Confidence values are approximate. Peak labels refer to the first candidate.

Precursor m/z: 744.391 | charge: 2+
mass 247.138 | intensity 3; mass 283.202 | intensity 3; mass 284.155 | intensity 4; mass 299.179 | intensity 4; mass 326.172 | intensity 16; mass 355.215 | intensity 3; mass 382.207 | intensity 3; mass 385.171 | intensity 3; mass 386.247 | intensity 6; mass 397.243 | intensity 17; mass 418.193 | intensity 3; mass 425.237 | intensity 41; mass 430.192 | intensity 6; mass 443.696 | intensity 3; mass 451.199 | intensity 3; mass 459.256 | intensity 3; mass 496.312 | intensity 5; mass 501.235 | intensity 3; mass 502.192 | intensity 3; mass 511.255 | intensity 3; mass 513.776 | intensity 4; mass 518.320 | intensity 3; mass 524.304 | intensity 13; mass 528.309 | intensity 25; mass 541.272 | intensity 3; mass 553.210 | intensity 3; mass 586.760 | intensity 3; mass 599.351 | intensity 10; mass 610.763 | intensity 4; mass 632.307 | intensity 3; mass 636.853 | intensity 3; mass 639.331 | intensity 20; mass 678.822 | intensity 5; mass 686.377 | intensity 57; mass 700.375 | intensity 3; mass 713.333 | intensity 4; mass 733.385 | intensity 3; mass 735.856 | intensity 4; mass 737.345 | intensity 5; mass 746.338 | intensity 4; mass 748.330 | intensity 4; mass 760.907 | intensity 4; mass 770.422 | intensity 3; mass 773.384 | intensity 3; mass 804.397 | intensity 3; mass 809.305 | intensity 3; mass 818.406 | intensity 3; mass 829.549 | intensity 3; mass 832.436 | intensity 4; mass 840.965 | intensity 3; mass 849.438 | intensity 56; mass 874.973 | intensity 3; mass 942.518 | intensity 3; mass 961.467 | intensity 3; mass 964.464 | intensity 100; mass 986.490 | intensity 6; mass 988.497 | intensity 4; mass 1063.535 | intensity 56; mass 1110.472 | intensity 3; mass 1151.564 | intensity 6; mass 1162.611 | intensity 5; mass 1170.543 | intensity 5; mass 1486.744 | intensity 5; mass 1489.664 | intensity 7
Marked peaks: [(528.309, "y5"), (599.351, "y6"), (686.377, "y7"), (849.438, "y8"), (964.464, "y9"), (1063.535, "y10"), (1162.611, "y11"), (326.172, "b3"), (425.237, "b4"), (524.304, "b5"), (639.331, "b6"), (397.243, "a4"), (496.312, "a5"), (382.207, "internal-APNV")]
Best match: [Gln->pyro-Glu]-QTIVVDYSAPNVAK
Chance of being right: 99%
Runners-up: none close
Modified residues: cyclisation to pyroglutamate on the N-terminus | Monoisotopic mass: 1486.7668 Da | Intensity explained: 70% | Protein match: Arginine--tRNA ligase (argS, Q8XCH2) | Position in protein: 113-126 | Observed mass: 1486.767 Da

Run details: The sample was taken from Escherichia coli. Sample conditions: run type: fraction series; extract: tryptic digest, SCX StageTip fractionation; fraction: SCX fraction 2. Proteins were digested with trypsin. Spectrometer: timsTOF Pro.